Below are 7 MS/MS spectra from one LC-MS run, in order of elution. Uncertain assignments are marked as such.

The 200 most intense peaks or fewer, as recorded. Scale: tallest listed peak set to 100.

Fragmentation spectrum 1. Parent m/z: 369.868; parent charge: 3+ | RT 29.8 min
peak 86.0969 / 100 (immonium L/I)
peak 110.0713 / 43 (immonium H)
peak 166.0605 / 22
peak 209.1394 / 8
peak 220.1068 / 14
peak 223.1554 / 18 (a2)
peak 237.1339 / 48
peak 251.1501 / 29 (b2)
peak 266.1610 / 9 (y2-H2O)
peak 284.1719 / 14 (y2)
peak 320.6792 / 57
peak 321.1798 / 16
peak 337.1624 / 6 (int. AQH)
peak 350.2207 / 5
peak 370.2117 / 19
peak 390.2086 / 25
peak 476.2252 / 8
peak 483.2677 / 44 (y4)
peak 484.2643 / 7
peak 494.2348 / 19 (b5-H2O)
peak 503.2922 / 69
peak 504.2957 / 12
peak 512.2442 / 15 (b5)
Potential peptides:
  HISSSIAQHK	90%

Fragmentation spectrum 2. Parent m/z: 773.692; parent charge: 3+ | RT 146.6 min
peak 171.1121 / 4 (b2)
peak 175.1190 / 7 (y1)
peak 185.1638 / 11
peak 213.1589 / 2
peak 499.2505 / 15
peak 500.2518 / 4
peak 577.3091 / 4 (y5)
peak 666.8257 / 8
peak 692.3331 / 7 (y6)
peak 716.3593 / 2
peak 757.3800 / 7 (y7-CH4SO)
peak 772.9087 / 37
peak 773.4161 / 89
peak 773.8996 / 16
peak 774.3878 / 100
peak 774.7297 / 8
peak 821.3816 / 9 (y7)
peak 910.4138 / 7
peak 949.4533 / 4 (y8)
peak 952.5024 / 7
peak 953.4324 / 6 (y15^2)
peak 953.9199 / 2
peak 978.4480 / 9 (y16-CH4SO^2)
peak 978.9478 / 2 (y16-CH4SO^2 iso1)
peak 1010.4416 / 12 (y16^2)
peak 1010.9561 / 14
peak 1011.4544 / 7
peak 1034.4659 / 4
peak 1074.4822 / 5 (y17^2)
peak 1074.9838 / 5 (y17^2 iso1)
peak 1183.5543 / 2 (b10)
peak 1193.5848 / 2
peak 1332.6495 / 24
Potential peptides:
  AVQNSWRPDEWQEDAALM(ox)R at M+1	90%

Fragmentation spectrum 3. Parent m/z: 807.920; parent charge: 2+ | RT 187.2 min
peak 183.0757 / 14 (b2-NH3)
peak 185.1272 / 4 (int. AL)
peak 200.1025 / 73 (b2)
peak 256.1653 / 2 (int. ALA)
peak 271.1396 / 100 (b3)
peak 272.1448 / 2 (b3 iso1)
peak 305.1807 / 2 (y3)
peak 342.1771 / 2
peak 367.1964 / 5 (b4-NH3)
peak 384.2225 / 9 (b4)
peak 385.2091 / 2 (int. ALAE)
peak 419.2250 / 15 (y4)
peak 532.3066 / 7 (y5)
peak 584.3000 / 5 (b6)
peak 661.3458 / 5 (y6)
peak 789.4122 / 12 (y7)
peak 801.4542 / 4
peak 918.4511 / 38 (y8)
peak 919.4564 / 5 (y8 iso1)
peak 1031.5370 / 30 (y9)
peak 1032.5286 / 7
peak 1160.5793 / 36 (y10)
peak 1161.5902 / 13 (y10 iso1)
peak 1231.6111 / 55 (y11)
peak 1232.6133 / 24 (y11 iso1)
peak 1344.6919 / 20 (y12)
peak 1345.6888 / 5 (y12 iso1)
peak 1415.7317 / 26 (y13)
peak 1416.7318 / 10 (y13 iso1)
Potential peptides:
  AQALAEIEQELNSAK	99%

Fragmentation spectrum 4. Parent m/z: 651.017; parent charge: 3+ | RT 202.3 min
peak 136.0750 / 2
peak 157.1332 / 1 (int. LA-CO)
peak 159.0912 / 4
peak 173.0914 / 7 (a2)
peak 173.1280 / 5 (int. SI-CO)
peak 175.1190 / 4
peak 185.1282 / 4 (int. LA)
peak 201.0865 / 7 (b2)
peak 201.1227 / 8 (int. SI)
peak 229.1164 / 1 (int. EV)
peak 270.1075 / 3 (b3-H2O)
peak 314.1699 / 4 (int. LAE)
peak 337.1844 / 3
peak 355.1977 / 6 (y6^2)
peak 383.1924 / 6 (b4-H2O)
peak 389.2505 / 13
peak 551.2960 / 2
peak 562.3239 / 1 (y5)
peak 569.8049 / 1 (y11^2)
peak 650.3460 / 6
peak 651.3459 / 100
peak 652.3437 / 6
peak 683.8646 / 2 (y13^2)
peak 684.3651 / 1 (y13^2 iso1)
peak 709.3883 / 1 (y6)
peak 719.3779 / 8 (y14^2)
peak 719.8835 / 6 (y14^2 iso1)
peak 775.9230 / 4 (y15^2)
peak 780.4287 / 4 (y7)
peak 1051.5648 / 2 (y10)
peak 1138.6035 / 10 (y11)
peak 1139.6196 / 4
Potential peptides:
  EASILAEVSGTIAFGKETK	99%

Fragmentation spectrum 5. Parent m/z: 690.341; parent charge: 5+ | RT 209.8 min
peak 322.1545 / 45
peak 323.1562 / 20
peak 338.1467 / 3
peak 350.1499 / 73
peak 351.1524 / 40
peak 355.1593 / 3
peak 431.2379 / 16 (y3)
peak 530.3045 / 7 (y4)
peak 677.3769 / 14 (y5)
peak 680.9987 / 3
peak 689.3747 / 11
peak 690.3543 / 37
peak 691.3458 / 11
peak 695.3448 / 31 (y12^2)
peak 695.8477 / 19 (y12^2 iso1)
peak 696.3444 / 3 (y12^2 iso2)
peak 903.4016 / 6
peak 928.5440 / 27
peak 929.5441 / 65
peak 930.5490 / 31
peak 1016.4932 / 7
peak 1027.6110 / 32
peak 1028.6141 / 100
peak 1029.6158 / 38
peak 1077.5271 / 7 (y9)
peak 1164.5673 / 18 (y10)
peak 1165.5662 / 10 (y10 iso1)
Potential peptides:
  QSGTVKWFNDEKGYGFITPQSGDDLFVHFK	60%
  other	40%

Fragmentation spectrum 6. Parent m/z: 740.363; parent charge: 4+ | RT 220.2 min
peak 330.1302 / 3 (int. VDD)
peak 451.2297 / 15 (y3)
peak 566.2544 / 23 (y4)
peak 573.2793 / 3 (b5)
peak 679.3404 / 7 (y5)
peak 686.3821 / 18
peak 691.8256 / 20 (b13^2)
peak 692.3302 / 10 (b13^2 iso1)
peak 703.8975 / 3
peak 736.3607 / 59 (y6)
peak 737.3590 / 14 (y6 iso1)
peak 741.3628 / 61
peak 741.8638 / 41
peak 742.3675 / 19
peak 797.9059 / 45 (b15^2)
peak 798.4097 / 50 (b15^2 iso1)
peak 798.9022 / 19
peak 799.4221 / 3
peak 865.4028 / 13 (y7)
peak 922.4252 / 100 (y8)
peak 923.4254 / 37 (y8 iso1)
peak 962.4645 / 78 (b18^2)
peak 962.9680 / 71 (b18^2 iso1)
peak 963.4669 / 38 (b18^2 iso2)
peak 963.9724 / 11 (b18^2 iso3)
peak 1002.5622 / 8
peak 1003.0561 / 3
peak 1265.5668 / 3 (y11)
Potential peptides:
  MVGREPKPGDSPMVIVDDIGEGLDFER	90%

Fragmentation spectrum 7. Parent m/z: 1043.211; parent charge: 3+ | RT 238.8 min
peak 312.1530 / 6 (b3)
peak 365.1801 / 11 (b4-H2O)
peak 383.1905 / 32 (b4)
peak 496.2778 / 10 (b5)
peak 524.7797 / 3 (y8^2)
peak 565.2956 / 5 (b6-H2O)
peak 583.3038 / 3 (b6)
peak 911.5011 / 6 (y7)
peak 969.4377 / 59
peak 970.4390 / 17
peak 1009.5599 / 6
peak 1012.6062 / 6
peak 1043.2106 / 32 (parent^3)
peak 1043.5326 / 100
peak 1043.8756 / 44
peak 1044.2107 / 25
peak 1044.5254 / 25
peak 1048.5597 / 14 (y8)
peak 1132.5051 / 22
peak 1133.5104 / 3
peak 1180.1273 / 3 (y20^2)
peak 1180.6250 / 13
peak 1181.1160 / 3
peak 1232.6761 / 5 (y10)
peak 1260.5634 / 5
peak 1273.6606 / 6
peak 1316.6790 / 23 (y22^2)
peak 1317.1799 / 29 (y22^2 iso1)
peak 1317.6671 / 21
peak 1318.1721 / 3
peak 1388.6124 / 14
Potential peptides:
  (pyro)-QVTAISWTELDKNQNALALHDVVIFYR	90%

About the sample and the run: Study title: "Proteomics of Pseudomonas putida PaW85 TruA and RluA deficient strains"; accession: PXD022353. Sample origin: Pseudomonas putida KT2440. Sample conditions: strain: PaW85 (KT2440 isogenic); material: whole cells; genotype: rluA deletion; medium: M9 glucose + casamino acids; time: mid-log phase. Proteins were cut into peptides with trypsin. MS used: LTQ Orbitrap XL.